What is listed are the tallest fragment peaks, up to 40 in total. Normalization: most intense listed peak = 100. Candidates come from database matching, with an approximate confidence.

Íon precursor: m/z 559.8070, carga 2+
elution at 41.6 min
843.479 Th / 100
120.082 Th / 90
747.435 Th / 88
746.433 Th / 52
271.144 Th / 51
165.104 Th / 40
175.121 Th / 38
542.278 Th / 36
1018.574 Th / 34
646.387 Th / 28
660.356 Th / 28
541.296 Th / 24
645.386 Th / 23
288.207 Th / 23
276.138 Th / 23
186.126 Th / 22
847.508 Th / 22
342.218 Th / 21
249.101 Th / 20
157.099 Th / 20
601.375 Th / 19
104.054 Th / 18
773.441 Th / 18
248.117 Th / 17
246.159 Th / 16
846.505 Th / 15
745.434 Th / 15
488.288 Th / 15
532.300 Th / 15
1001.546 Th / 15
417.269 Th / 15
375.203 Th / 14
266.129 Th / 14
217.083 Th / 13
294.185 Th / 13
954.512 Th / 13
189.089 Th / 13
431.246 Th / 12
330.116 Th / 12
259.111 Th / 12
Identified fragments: 120.082 (imm(F)), 175.121 (y1), 246.159 (y2), 259.111 (b2-NH3), 276.138 (b2), 375.203 (y3), 488.288 (y4), 601.375 (y5), 843.479 (y8), 954.512 (y9-NH3)
Possible identities:
#1 FQGNALIEAR (very strong)
Modified residues: none | Monoisotopic mass: 1117.5880 Da | Precursor mass error: +10.2 ppm | Intensity explained: 31% | Bond coverage: 6 of 9 | Measured neutral mass: 1117.599 Da | Order not fixed by the main ion series: F1-Q2, G3-A5

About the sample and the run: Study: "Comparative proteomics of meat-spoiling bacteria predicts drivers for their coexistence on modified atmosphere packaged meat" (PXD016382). Recorded for this sample: material: bacterial cells; medium: meat simulation medium; time: exponential growth phase. The digest was prepared with trypsin. Mass spectrometer: Q Exactive HF-X. Fragmentation method: HCD.